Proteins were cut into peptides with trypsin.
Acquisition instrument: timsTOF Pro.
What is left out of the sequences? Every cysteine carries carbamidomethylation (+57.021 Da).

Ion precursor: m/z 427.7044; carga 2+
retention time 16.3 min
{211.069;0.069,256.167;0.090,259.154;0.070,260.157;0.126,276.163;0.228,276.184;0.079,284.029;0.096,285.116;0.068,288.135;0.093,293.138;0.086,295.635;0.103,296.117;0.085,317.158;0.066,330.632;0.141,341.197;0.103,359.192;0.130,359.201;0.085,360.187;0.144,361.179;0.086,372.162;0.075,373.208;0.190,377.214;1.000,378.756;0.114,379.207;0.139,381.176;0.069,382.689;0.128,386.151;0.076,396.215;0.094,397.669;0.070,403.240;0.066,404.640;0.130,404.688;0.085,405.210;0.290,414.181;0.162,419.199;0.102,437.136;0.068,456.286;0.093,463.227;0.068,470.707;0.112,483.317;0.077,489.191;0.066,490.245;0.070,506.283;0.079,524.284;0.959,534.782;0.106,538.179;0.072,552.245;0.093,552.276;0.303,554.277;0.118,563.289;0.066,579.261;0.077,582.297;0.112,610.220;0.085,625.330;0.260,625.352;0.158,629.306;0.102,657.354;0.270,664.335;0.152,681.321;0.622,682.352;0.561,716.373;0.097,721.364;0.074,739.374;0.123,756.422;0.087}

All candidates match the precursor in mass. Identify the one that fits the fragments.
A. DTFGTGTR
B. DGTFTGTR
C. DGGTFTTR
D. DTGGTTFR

Answer: C (DGGTFTTR). Compare the matched b and y ions: 2 for A, 3 for B, 6 for C and 2 for D.

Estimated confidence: 99%
Ion assignments:
276.163: y2
359.201: y3-H2O
360.187: y3-NH3
377.214: y3
524.284: y4
625.330: y5
664.335: y6-H2O
682.352: y6
721.364: y7-H2O
739.374: y7